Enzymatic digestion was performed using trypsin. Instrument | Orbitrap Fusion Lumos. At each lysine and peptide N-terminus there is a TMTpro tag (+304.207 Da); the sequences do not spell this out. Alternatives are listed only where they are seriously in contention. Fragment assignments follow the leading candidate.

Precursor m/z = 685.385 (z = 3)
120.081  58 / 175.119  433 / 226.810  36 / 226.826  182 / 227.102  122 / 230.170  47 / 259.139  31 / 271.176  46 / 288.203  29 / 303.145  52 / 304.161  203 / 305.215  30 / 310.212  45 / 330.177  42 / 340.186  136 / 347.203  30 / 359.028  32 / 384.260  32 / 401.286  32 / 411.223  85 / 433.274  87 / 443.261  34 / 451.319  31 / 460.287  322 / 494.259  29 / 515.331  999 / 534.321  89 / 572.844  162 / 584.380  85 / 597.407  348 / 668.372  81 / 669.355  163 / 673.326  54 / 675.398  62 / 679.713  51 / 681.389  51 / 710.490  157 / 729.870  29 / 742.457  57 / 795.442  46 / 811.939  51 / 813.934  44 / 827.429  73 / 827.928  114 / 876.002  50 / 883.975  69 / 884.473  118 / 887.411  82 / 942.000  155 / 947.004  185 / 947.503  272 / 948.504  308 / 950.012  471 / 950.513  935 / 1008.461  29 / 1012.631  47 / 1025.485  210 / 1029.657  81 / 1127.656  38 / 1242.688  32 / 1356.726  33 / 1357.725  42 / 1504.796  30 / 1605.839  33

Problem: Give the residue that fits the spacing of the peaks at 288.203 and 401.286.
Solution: The step is 113.083; leucine or isoleucine (L/I) has residue mass 113.084 and matches it.

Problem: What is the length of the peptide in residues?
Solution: Its length is 14 residues.

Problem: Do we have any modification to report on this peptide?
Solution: Modifications to report: none.

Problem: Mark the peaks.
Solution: 175.12 [y1 +R]; 288.20 [y2 +I]; 401.29 [y3 +L]; 597.41 [y5 +PV]; 710.49 [y6 +I]; 1029.66 [y8 +YR]; 515.33 [y8 2+]; 572.84 [y9 2+ +D]; 433.27 [b1 +Q]; 534.32 [b2 +T]; 681.39 [b3 +F]; 1025.49 [b6 +NDD]; 827.43 [b11 2+]; 883.98 [b12 2+ +L]; 271.18 [y2-NH3]; 384.26 [y3-NH3]; 1012.63 [y8-NH3]; 1127.66 [y9-NH3]; 1242.69 [y10-NH3]; 1356.73 [y11-NH3]; 1008.46 [b6-NH3]; 679.71 [prec-NH3 3+]; 310.21 [int. IPV]; 120.08 [Imm-F]; 305.22 [cleaved tag]; 827.93 [b11 2+ isotope]; 884.47 [b12 2+ isotope]; 1357.73 [y11-NH3 isotope]

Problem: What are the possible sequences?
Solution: QTFNDDYRIPVLIR, probability 0.99